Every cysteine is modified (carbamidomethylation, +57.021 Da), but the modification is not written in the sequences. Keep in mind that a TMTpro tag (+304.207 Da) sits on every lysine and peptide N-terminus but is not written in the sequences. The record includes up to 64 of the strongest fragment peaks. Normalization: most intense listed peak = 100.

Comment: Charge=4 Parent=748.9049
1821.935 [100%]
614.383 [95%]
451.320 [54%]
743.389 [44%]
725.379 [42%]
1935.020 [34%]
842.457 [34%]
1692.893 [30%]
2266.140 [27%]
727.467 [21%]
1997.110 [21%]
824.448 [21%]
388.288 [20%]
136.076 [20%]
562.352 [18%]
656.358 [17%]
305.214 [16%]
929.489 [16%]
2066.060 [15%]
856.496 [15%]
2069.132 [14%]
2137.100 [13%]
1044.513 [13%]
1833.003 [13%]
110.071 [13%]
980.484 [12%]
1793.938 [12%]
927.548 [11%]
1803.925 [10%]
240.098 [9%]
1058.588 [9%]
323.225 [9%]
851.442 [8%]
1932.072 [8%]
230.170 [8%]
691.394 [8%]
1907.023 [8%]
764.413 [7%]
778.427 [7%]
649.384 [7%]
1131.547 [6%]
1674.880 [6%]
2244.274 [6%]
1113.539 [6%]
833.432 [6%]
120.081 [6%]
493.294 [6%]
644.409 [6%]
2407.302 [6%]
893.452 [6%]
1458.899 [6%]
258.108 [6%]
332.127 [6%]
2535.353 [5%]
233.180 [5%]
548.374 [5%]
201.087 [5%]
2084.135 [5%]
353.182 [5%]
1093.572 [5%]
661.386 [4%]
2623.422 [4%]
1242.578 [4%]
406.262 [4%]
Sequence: TSYSVSDSEKEIMAEIYK
Chance of being right: 99%
Cleavages seen: 16 of 17; Source protein: Cathepsin B (Ctsb, P00787); Species: Rattus norvegicus; Termini: one end was not made by the enzyme; Residues the ladder does not order: E9-K10
What each peak is: 1821.94 = b11 | 614.38 = y2 | 451.32 = y1 | 743.39 = b4 | 725.38 = b4-H2O | 1935.02 = b12 | 842.46 = b5 | 1692.89 = b10 | 2266.14 = b15 | 727.47 = y3 | 824.45 = b5-H2O | 136.08 = imm. Y | 562.35 = internal EK | 656.36 = b3 | 305.21 = cleaved tag | 929.49 = b6 | 2066.06 = b13 | 2137.10 = b14 | 1044.51 = b7 | 1793.94 = a11 | 927.55 = y5 | 1803.93 = b11-H2O | 1058.59 = y6 | 1932.07 = y11-NH3 | 691.39 = internal EKE | 1907.02 = a12 | 764.41 = internal DSEK | 778.43 = internal SEKE | 649.38 = internal SEK | 1131.55 = b8 | 1674.88 = b10-H2O | 1113.54 = b8-H2O | 493.29 = b2 | 332.13 = internal MAE | 201.09 = internal AE | 1242.58 = b9-H2O | 406.26 = b1

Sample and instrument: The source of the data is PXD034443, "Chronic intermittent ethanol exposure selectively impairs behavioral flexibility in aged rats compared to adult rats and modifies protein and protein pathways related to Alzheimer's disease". This one is from Rattus norvegicus. Sample conditions: material: hippocampus; time: aged (70 weeks old at start); tmt mix: ethanol gavage and water gavage rats; fraction: 24. Digested with trypsin. Spectrometer: Q Exactive HF.